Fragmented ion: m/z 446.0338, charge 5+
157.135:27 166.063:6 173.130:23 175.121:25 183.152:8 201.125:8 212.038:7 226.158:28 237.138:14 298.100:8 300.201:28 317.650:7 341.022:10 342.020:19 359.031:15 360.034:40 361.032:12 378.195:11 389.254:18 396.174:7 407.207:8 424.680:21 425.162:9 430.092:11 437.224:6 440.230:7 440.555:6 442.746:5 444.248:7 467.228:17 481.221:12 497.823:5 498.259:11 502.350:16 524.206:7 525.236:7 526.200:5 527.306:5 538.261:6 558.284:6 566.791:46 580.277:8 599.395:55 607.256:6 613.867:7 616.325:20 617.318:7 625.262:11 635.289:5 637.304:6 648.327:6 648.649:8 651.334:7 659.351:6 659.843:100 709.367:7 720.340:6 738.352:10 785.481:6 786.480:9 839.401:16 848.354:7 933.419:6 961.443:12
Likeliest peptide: ALVHDGDTVSVHRPGFYAER
Chance of being right: 0.90
PTMs: none
Formula: C98H148N30O30
Precursor mass error: +15.6 ppm
Explained intensity: 33%
Protein: Phosphatidylinositol 4-phosphate 5-kinase type-1 alpha (PIP5K1A, Q99755)
Location: 421-440
Species: Homo sapiens
Precursor neutral mass: 2225.133 Da
Peak annotations: 175.121: y1, 538.261: y4, 839.401: y7, 498.259: y8++, 566.791: y9++, 378.195: y9+++, 616.325: y10++, 659.843: y11++, 440.230: y11+++, 709.367: y12++, 558.284: y9-NH3++, 651.334: y11-NH3++, 157.135: a2

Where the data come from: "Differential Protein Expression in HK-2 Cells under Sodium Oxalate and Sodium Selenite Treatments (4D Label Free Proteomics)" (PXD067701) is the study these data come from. Sample source (organism): Homo sapiens. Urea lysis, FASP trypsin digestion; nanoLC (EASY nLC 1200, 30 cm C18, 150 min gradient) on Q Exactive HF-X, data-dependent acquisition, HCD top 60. Sample details: strain: HK-2; material: cells. Enzyme used for proteolysis: trypsin. The experiment used HCD for fragmentation.